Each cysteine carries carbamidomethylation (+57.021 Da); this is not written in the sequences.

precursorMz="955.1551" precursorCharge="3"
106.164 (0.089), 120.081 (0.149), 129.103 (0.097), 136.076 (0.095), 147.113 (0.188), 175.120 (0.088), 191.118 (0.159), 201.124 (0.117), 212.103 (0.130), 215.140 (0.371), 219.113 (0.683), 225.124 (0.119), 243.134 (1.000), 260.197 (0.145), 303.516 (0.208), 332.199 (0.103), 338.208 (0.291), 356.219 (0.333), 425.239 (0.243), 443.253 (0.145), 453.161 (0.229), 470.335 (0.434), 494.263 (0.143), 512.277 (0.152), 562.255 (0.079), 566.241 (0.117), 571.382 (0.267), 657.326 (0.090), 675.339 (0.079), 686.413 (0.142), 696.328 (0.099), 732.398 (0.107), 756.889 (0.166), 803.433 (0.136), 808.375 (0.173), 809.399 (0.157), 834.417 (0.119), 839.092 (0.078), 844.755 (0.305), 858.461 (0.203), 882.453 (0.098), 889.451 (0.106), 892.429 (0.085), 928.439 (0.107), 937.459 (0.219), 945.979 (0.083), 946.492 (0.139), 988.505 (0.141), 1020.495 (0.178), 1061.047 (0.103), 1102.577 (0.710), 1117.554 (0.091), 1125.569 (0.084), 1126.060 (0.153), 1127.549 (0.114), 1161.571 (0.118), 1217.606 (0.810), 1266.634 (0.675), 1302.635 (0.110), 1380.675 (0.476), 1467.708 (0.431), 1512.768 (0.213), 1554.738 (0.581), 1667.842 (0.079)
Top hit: FALPNAEVMIHQPLGGAEGQASDIEIR (99%)
Molecular formula: C125H199N35O40S | Monoisotopic mass: 2862.4334 Da | Mass error: +3.5 ppm | Matched intensity: 30% | Backbone bonds with an ion: 12 of 26 | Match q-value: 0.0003 | Source protein: ATP-dependent Clp protease proteolytic subunit (clpP, A0ABT6TR71) | Measured neutral mass: 2862.443 Da
Peaks accounted for: y1 (175.12), y6 (732.40), y7 (803.43), y9 (988.51), y10 (1117.55), y13 (1302.64), y15 (1512.77), y15^2 (756.89), y17^2 (889.45), y20^2 (1061.05), y21^2 (1125.57), y24^2 (1266.63), y24^3 (844.76), y25^3 (882.45), b2 (219.11), b3 (332.20), a2 (191.12), int(IEI-H2O) (338.21), int(IEI) (356.22), imm(F) (120.08)

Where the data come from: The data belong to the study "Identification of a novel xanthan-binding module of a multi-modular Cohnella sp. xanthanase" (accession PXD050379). The sample was prepared from Cohnella sp. Recorded for this sample: strain: 56 VKM B-36720; genome: JAZDQE000000000; material: culture supernatant (secretome); extract: in-gel tryptic digest. Enzyme used for proteolysis: trypsin. The instrument was Q Exactive HF, and the fragmentation method was HCD.